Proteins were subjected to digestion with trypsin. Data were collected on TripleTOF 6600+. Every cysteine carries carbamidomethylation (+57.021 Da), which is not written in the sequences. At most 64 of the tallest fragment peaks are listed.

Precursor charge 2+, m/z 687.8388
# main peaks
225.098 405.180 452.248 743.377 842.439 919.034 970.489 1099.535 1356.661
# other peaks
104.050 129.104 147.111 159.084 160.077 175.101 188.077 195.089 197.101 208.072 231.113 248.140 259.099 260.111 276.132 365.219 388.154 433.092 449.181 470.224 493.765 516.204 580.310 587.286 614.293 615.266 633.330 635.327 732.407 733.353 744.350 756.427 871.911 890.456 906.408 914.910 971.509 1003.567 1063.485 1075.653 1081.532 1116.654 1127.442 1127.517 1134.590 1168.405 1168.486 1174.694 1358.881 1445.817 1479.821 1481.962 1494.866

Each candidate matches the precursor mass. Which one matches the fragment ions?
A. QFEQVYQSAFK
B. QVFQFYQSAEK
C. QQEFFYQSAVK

A
Matches (b and y ions) = 10 for A, 2 for B and 2 for C.

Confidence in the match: high
Peak annotations: 147.111 y1; 365.219 y3; 452.248 y4; 580.310 y5; 743.377 y6; 842.439 y7; 970.489 y8; 1099.535 y9; 276.132 b2; 405.180 b3; 129.104 y1-18; 1081.532 y9-18; 388.154 b3-17; 516.204 b4-17; 614.293 b5-18; 615.266 b5-17; 906.408 b7-17; 1063.485 b9-18; 248.140 a2